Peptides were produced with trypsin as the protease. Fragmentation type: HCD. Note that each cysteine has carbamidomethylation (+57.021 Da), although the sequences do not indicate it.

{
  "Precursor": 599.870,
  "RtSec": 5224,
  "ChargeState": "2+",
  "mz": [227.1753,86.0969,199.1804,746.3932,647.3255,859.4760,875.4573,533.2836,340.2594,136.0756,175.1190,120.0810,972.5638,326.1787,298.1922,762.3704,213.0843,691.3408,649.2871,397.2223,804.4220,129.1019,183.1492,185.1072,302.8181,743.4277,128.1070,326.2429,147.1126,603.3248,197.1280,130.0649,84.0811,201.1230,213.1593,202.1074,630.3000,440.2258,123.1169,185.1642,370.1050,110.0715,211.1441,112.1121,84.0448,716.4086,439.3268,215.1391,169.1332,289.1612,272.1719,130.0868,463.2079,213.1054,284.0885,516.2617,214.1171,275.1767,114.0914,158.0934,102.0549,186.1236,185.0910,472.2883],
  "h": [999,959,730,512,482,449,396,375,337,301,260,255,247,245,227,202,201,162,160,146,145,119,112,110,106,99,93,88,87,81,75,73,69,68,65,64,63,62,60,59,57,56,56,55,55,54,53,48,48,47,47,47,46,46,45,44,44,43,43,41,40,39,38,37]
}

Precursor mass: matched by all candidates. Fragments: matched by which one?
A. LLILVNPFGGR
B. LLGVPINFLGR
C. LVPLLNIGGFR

A, namely LLILVNPFGGR.

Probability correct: 99%
Peak identities:
86.10	immonium L/I
120.08	immonium F
158.09	y1-17
175.12	y1
185.16	internal-LV-28
186.12	internal-VN-28
199.18	a2
213.16	internal-LV
214.12	internal-VN
227.18	b2
289.16	y3
326.24	internal-ILV
340.26	b3
439.33	internal-LILV
516.26	y5-17
533.28	y5
630.30	y6-17
647.33	y6
746.39	y7
859.48	y8
972.56	y9